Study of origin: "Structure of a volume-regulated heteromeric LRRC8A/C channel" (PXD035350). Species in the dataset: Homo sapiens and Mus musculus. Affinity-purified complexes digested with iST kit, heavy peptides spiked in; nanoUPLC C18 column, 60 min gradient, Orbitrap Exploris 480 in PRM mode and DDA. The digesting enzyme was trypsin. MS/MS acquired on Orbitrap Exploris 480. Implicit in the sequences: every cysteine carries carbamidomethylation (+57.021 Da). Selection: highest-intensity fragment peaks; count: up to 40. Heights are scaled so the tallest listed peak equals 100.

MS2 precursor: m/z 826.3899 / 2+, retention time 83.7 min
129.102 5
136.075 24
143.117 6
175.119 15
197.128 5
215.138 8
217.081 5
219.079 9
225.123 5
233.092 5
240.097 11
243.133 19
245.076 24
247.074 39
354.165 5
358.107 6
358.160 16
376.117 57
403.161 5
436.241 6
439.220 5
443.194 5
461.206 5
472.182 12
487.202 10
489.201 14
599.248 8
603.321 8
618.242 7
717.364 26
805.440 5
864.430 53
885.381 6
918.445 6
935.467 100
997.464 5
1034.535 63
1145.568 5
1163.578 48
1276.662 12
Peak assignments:
m/z 175.119: y1+ +R
m/z 603.321: y5+
m/z 717.364: y6+ +N
m/z 864.430: y7+ +F
m/z 935.467: y8+ +A
m/z 1034.535: y9+ +V
m/z 1163.578: y10+ +E
m/z 1276.662: y11+ +L
m/z 247.074: b2+ +MD
m/z 376.117: b3+ +E
m/z 489.201: b4+ +L
m/z 618.242: b5+ +E
m/z 918.445: y8-NH3+
m/z 1145.568: y10-H2O+
m/z 358.107: b3-H2O+
m/z 219.079: a2+
m/z 461.206: a4+
m/z 215.138: int EL-CO
m/z 217.081: int DE-CO
m/z 225.123: int EL-H2O
m/z 243.133: int EL
m/z 245.076: int DE
m/z 358.160: int DEL
m/z 487.202: int DELE
Top hit: MDELEVAFNNTNVR
Est. probability: 99%
Modifications: none
Elemental formula: C69H110N20O25S
Theoretical neutral mass: 1650.7672 Da
Error: -1.2 ppm
Bond coverage: 9 of 13
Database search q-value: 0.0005
Precursor neutral mass: 1650.765 Da
Termini: one end was not made by the enzyme
Order taken from the database: M1-D2, N10-V13